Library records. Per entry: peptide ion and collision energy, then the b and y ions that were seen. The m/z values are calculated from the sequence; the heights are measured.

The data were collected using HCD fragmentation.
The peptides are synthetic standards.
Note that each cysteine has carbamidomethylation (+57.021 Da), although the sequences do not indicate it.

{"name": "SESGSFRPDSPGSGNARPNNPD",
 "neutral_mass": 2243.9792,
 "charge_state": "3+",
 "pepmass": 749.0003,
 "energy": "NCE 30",
 "peak_mz": [134.045, 217.082, 231.098, 304.114, 345.140, 376.172, 448.167, 525.728, 556.236, 574.254, 598.276, 602.765, 641.792, 646.281, 674.792, 712.337, 747.832, 751.337, 767.332, 783.374, 825.883, 845.382, 893.909, 897.417, 899.417, 942.933, 950.930, 954.439, 963.417, 971.444, 1007.952, 1014.960, 1041.471, 1050.449, 1098.492, 1195.545, 1204.523, 1282.577, 1291.555, 1348.576, 1494.657],
 "I": [1, 67, 100, 8, 4, 1, 1, 1, 7, 1, 10, 2, 1, 1, 1, 6, 1, 6, 2, 6, 3, 12, 1, 6, 6, 7, 10, 11, 17, 17, 53, 69, 4, 12, 6, 3, 2, 5, 1, 1, 1],
 "ion": ["y1", "b2", "y2", "b3", "y3", "b7++", "b5", "b10++", "y5", "b11++", "y12++", "b12++", "y13++", "b13++", "b14++", "y6", "y15++", "b7", "b16++", "y7", "y16++", "b17++", "b18++", "y8", "y17++", "y18++", "b19++", "y9", "b9", "y19++", "b20++", "y20++", "y10", "b10", "y11", "y12", "b12", "y13", "b13", "b14", "y15"]}

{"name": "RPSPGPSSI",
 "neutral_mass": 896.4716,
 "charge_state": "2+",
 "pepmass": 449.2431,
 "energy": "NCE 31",
 "peak_mz": [132.102, 219.134, 219.627, 248.137, 254.161, 296.664, 306.166, 340.180, 341.193, 383.696, 403.219, 438.246, 460.240, 495.267, 557.293, 592.320, 644.325, 679.352, 766.384],
 "I": [28, 34, 1, 2, 28, 4, 1, 4, 16, 1, 5, 1, 1, 100, 6, 1, 2, 43, 37],
 "ion": ["y1", "y2", "b4++", "b5++", "b2", "b6++", "y3", "b7++", "b3", "b8++", "y4", "b4", "y5", "b5", "y6", "b6", "y7", "b7", "b8"]}

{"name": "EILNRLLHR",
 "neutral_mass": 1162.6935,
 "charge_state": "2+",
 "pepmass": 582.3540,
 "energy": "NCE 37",
 "peak_mz": [175.119, 243.134, 312.178, 425.262, 461.291, 517.833, 538.346, 626.362, 739.446, 852.530, 989.589],
 "I": [100, 19, 11, 13, 6, 22, 15, 11, 8, 23, 26],
 "ion": ["y1", "b2", "y2", "y3", "y7++", "y8++", "y4", "b5", "b6", "b7", "b8"]}

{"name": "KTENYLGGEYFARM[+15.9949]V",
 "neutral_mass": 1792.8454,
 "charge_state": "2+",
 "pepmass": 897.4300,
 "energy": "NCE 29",
 "peak_mz": [118.086, 230.150, 265.122, 359.193, 421.223, 473.235, 492.260, 636.299, 639.328, 749.383, 765.373, 802.392, 806.404, 838.891, 863.426, 988.456, 1045.477, 1155.532, 1158.561, 1321.625, 1373.637, 1435.667],
 "I": [3, 18, 4, 18, 7, 6, 10, 21, 12, 38, 22, 15, 6, 16, 7, 23, 100, 6, 50, 12, 5, 7],
 "ion": ["y1", "b2", "y2", "b3", "y3", "b4", "y4", "b5", "y5", "b6", "b13++", "y6", "b7", "b14++", "b8", "y8", "y9", "b10", "y10", "y11", "b12", "y12"]}

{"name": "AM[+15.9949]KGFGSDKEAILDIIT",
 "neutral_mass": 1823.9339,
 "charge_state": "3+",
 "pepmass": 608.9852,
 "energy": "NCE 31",
 "peak_mz": [120.066, 219.080, 233.150, 276.136, 346.234, 347.175, 404.196, 469.724, 534.245, 551.265, 569.763, 608.286, 626.306, 682.848, 695.318, 740.361, 796.903, 810.345, 853.445, 938.440, 1067.483, 1138.520, 1251.604, 1364.688, 1479.715],
 "I": [27, 8, 18, 1, 1, 3, 2, 1, 2, 5, 8, 2, 22, 13, 1, 100, 23, 3, 1, 1, 1, 2, 2, 1, 1],
 "ion": ["y1", "b2", "y2", "b5++", "y3", "b3", "b4", "b9++", "b10++", "b5", "b11++", "b6", "b12++", "b13++", "b7", "b14++", "b15++", "b8", "b16++", "b9", "b10", "b11", "b12", "b13", "b14"]}

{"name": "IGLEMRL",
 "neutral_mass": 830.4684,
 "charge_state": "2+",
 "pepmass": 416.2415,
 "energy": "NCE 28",
 "peak_mz": [132.102, 171.113, 274.647, 284.197, 288.203, 331.189, 350.694, 413.239, 419.243, 548.286, 661.370, 718.392],
 "I": [2, 11, 1, 1, 2, 1, 1, 1, 22, 26, 19, 100],
 "ion": ["y1", "b2", "y4++", "b3", "y2", "y5++", "b6++", "b4", "y3", "y4", "y5", "y6"]}

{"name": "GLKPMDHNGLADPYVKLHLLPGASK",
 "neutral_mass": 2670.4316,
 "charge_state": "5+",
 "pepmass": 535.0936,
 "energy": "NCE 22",
 "peak_mz": [147.113, 171.113, 230.132, 234.145, 286.674, 299.208, 343.216, 362.203, 378.862, 388.248, 390.197, 417.205, 447.219, 449.556, 459.256, 468.287, 474.954, 475.729, 503.910, 513.296, 532.271, 536.933, 567.790, 572.340, 581.869, 593.677, 625.303, 631.691, 642.328, 663.012, 673.830, 685.424, 700.707, 711.927, 738.401, 755.361, 779.387, 804.959],
 "I": [1, 1, 12, 1, 1, 1, 1, 1, 1, 1, 2, 1, 2, 1, 33, 1, 100, 1, 1, 1, 7, 1, 3, 3, 7, 3, 61, 2, 1, 9, 4, 1, 9, 4, 6, 2, 1, 1],
 "ion": ["y1", "b2", "y5++", "y2", "y6++", "b3", "y7++", "y4", "b11+++", "y11+++", "b7++", "b12+++", "b8++", "b13+++", "y5", "y9++", "y13+++", "b9++", "b14+++", "y14+++", "b10++", "b15+++", "b11++", "y6", "y11++", "y17+++", "b12++", "y18+++", "b6", "b18+++", "b13++", "y7", "b19+++", "y13++", "b20+++", "b14++", "b7", "y15++"]}

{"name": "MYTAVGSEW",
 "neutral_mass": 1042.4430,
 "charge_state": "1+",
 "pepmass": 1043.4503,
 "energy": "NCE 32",
 "peak_mz": [205.097, 295.111, 334.140, 396.159, 467.196, 577.262],
 "I": [30, 80, 11, 100, 76, 19],
 "ion": ["y1", "b2", "y2", "b3", "b4", "y5"]}

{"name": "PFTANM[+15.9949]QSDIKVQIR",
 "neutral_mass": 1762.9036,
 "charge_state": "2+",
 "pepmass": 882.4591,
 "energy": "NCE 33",
 "peak_mz": [175.119, 245.128, 346.176, 416.262, 515.330, 531.256, 643.425, 674.356, 709.875, 756.509, 760.398, 871.536, 958.568, 1008.409, 1086.627, 1233.662, 1347.705],
 "I": [100, 79, 71, 75, 69, 22, 64, 49, 45, 74, 62, 53, 99, 25, 97, 23, 37],
 "ion": ["y1", "b2", "b3", "y3", "y4", "b5", "y5", "y11++", "y12++", "y6", "y13++", "y7", "y8", "b9", "y9", "y10", "y11"]}

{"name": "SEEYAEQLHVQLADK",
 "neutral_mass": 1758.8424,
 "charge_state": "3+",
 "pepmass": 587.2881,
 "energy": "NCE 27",
 "peak_mz": [147.113, 217.082, 262.140, 333.177, 346.124, 405.727, 446.261, 462.269, 526.298, 574.320, 590.820, 626.338, 673.388, 707.870, 772.391, 810.447, 836.912, 923.531, 1051.589, 1180.632, 1251.669],
 "I": [9, 88, 12, 11, 26, 5, 6, 6, 7, 8, 30, 77, 11, 80, 100, 23, 4, 10, 7, 5, 3],
 "ion": ["y1", "b2", "y2", "y3", "b3", "y7++", "y4", "y8++", "y9++", "y5", "y10++", "y11++", "y6", "y12++", "y13++", "y7", "y14++", "y8", "y9", "y10", "y11"]}